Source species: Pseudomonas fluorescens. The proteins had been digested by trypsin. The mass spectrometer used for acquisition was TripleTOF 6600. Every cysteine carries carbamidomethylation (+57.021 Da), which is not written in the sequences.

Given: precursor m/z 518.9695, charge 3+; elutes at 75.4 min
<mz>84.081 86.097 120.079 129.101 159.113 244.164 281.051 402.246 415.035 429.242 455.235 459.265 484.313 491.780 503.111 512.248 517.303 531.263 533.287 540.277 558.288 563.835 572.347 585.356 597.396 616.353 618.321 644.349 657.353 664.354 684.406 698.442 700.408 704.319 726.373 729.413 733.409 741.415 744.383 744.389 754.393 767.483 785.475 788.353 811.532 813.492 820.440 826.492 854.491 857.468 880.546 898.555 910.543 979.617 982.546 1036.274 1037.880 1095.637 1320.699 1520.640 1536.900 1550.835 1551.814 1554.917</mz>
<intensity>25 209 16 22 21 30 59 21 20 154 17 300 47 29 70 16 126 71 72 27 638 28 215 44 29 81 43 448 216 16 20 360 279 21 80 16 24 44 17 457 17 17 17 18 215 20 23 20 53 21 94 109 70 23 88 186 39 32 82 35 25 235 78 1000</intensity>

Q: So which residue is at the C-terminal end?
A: Lysine (K)

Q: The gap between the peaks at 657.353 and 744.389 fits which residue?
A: That is a gap of 87.036, so it matches serine (S) (residue mass 87.032).

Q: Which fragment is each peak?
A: y2 +PK (244.164), y4 +GQ (429.242), y5 +E (558.288), y6 +V (657.353), y7 +S (744.389), y8 +L (857.468), b5 (585.356), b6 +L (698.442), b7 +L (811.532), b8 +S (898.555), b10++ +VE (563.835), y1-H2O (129.101), y5-H2O (540.277), y7-H2O (726.373), b8-H2O (880.546), b9-H2O (979.617), internal LKLE (484.313), imm. K-NH3 (84.081), imm. L/I (86.097)

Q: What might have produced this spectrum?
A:
1. TLKLELLSVEGQPK (probable)
Likely interfering peptide: RYPNLPIQIGGGIR, 3+, precursor 518.63. Ions: y4 (402.246), y5 (459.265), b4 (531.263), y6 (572.347), b5 (644.349), y7 (700.408), y8 (813.492), y9 (910.543), b8 (982.546)